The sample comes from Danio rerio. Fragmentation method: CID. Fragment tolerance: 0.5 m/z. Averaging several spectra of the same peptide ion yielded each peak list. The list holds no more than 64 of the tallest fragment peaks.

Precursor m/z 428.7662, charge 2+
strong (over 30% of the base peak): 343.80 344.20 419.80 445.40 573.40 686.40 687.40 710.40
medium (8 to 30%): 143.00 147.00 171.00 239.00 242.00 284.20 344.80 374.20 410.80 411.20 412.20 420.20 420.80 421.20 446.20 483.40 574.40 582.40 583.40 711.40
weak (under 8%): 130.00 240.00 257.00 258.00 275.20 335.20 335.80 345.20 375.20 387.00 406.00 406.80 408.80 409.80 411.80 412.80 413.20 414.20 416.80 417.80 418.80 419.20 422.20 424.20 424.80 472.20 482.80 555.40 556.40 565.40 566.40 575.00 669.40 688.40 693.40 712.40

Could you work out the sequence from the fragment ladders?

The neutral mass of the precursor (m/z 428.7662, 2+) is 855.518 Da.

y series, C-terminal end first, starting from the mass of water plus a proton (19.018):
y1 147.00: +127.98 = K/Q
y2 275.20: +128.20 = K/Q
y3 374.20: +99.00 = V
y4 445.40: +71.20 = A
y5 573.40: +128.00 = K/Q
y6 686.40: +113.00 = L/I
From the end of the y ladder to the whole peptide (MH+): 170.13 = perhaps A + V, or G + L/I (order unknown)

b ions: N-terminus first, starting mass one proton (1.007):
b2 171.00: +169.99 = perhaps A + V, or G + L/I (order unknown)
b3 284.20: +113.20 = L/I
b4 412.20: +128.00 = K/Q
b5 483.40: +71.20 = A
b6 582.40: +99.00 = V
b7 710.40: +128.00 = K/Q
Subtracting water and the last b ion from MH+: 128.11 = K/Q

Sequence with mass gaps: (169.99 Da)L(K/Q)AV(K/Q)(K/Q). Mass does not tell L from I, so L stands for either.

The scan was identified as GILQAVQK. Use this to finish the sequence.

- GI: calculated 170.106, observed 169.99
Calculated mass 855.518 Da; observed 855.518 Da.

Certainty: high, 99%
Peak identities: a2 (143.00), y1 (147.00), b2 (171.00), y2 (275.20), b3 (284.20), y6^2 (343.80), y3 (374.20), b4 (412.20), parent-H2O^2 (419.80), y4 (445.40), y4+i (446.20), b5 (483.40), b6-NH3 (565.40), y5 (573.40), y5+i (574.40), b6 (582.40), b6+i (583.40), y6-NH3 (669.40), y6 (686.40), y6+i (687.40), b7-NH3 (693.40), b7 (710.40), b7+i (711.40)